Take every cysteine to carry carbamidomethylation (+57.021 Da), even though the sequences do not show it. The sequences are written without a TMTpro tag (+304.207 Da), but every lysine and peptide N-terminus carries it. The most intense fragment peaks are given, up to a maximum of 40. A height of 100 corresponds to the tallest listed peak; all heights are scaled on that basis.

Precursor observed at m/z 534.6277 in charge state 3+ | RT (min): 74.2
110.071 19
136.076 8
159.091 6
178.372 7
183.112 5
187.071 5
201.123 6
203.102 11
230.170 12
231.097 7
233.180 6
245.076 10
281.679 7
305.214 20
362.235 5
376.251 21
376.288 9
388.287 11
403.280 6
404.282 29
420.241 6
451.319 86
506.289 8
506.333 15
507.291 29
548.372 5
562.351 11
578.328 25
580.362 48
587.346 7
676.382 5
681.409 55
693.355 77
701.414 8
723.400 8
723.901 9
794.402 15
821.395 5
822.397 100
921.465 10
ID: AMADEVTEK
Confidence in the match: 99%
Modifications: only the fixed ones
Error: -0.9 ppm
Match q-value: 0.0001
From protein: Caveolin-1 (Cav1, P49817)
Position in protein: 31-39
Taxon: Mus musculus
Residues the ladder does not order: none
Assigned peaks:
110.071 19 ?
136.076 8 ?
159.091 6 ?
178.372 7 ?
183.112 5 internal-VT-H2O
187.071 5 internal-AD
201.123 6 internal-VT
203.102 11 internal-TE-CO
230.170 12 ?
231.097 7 internal-TE
233.180 6 ?
245.076 10 internal-DE
281.679 7 y2-H2O++
305.214 20 cleaved tag
362.235 5 ?
376.251 21 b1+
376.288 9 ?
388.287 11 ?
403.280 6 ?
404.282 29 ?
420.241 6 ?
451.319 86 y1+
506.289 8 ?
506.333 15 ?
507.291 29 b2+
548.372 5 ?
562.351 11 y2-H2O+
578.328 25 b3+
580.362 48 y2+
587.346 7 ?
676.382 5 ?
681.409 55 y3+
693.355 77 b4+
701.414 8 ?
723.400 8 ?
723.901 9 ?
794.402 15 a5+
821.395 5 ?
822.397 100 b5+
921.465 10 b6+

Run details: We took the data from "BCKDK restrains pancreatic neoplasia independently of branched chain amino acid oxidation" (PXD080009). The sample originates from Mus musculus. Conditions of this sample: material: pancreas tissue; extract: phosphopeptide enrichment (Fe-NTA). The digestion used trypsin. Instrument used: Orbitrap Fusion Lumos. Fragmentation used: HCD.